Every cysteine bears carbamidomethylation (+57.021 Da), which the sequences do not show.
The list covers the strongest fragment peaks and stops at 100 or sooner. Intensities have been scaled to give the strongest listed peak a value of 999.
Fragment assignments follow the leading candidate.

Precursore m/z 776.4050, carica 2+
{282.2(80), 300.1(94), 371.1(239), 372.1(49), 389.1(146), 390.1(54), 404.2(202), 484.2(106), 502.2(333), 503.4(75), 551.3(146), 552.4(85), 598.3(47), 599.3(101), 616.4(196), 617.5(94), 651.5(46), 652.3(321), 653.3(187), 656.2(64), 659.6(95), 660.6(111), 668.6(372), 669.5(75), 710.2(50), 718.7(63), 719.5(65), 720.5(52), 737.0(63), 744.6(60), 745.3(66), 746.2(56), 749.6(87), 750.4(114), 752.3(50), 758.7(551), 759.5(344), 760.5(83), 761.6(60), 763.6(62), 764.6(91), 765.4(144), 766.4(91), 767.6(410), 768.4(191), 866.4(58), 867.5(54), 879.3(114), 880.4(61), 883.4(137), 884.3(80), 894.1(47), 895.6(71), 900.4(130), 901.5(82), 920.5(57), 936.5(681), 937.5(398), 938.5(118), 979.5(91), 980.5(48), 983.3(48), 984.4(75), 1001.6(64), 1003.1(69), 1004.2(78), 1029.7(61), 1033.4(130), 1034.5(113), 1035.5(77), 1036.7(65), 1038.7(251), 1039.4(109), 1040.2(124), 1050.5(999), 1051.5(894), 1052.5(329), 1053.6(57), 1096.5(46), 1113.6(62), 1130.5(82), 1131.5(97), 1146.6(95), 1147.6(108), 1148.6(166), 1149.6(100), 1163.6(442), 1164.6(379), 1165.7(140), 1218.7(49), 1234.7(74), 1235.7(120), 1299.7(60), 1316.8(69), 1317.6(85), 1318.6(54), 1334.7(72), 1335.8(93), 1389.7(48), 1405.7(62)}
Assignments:
- 404.2: y4
- 551.3: y5
- 652.3: y6
- 765.4: y7
- 879.3: y8
- 936.5: y9
- 1050.5: y10
- 1163.6: y11
- 1234.7: y12
- 1335.8: y13
- 668.6: y13^2
- 389.1: b4
- 502.2: b5
- 616.4: b6
- 900.4: b9
- 1001.6: b10
- 1148.6: b11
- 1235.7: b12
- 1334.7: b13
- 1405.7: b14
- 1146.6: y11-NH3
- 300.1: b3-H2O
- 371.1: b4-H2O
- 484.2: b5-H2O
- 598.3: b6-H2O
- 599.3: b6-NH3
- 656.2: b7-NH3
- 883.4: b9-NH3
- 984.4: b10-NH3
- 1130.5: b11-H2O
- 1131.5: b11-NH3
- 1218.7: b12-NH3
- 1316.8: b13-H2O
- 1317.6: b13-NH3
- 767.6: precursor-H2O^2
- 390.1: b4 13C
- 503.4: b5 13C
- 617.5: b6 13C
- 766.4: y7 13C
- 880.4: y8 13C
- 884.3: b9-NH3 13C
- 901.5: b9 13C
- 937.5: y9 13C
- 1149.6: b11 13C
- 1164.6: y11 13C
- 1318.6: b13-NH3 13C
Interpretation: DTTALNGNITFSVAK
Chance of being right: 0.99
Other candidates: none
PTMs: none
Elemental formula: C67H110N18O24
Theoretical neutral mass: 1550.7940 Da
Error: +0.9 ppm
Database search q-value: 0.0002
Protein: 33 kDa subunit of oxygen evolving system of photosystem II (KP509_13G017600, A0A8T2TH01)
Protein's organism: Ceratopteris richardii
Order taken from the database: D1-T2

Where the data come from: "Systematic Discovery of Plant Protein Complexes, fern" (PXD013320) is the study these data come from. Organism(s): Ceratopteris richardii. Sample details: run type: fraction series; material: frond extract; extract: native extract, size exclusion chromatography. For digestion, trypsin was used. Instrument used: Orbitrap Fusion. Fragment masses are of low resolution, good to about 0.5 m/z.